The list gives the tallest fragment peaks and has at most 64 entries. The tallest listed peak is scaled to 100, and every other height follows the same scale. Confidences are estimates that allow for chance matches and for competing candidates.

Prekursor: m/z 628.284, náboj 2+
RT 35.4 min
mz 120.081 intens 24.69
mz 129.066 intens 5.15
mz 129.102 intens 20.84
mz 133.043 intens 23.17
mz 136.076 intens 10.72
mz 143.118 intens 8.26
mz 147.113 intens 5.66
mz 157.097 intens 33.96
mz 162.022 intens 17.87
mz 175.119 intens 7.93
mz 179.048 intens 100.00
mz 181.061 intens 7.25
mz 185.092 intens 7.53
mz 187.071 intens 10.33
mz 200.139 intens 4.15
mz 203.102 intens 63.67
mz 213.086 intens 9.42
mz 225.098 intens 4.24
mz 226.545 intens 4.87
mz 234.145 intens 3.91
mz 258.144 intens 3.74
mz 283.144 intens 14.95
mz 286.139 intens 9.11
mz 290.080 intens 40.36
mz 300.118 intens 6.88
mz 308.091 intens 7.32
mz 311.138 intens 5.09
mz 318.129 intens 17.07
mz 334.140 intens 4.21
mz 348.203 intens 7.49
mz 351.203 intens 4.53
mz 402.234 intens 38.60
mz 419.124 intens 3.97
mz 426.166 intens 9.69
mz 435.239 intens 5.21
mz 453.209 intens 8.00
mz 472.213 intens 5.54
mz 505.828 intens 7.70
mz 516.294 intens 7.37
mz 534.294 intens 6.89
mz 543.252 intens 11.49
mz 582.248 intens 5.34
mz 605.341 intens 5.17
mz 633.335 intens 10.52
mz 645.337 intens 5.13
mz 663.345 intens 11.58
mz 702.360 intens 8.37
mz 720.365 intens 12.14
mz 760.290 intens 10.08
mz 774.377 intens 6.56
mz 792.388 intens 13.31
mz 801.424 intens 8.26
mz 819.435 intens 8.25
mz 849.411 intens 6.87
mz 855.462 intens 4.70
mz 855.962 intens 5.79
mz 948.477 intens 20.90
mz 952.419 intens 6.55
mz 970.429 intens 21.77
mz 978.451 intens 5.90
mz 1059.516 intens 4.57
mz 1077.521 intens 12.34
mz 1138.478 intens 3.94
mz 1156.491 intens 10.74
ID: VGEPLHSVEEC(cam)
Match confidence: 99%
Also possible: nothing close
Matched intensity: 53%; Bond coverage: 9 of 10; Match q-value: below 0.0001; Protein match: DNA-directed RNA polymerase subunit beta (rpoB, H9UF09); Position in protein: 74-84; Organism: Fervidobacterium pennivorans; Measured neutral mass: 1254.553 Da
Ions assigned: 129.102 -> a2+; 133.043 -> immonium C(cam); 157.097 -> b2+; 179.048 -> y1+; 187.071 -> internal GE; 225.098 -> internal HS; 258.144 -> a3+; 286.139 -> b3+; 290.080 -> y2-H2O+; 308.091 -> y2+; 348.203 -> internal PLH; 419.124 -> y3-H2O+; 453.209 -> internal HSVE; 605.341 -> a6+; 633.335 -> b6+; 663.345 -> internal PLHSVE; 702.360 -> b7-H2O+; 720.365 -> b7+; 760.290 -> y6+; 801.424 -> b8-H2O+; 819.435 -> b8+; 948.477 -> b9+; 952.419 -> y8-H2O+; 970.429 -> y8+; 1059.516 -> b10-H2O+; 1077.521 -> b10+; 1138.478 -> y10-H2O+; 1156.491 -> y10+

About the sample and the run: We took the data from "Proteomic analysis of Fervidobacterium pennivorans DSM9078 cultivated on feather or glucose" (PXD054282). The sample analysed here came from Fervidobacterium pennivorans DSM 9078. Sample conditions: strain: DSM 9078; genome: CP003260. Proteins were subjected to digestion with trypsin. Data acquired on Orbitrap Exploris 480.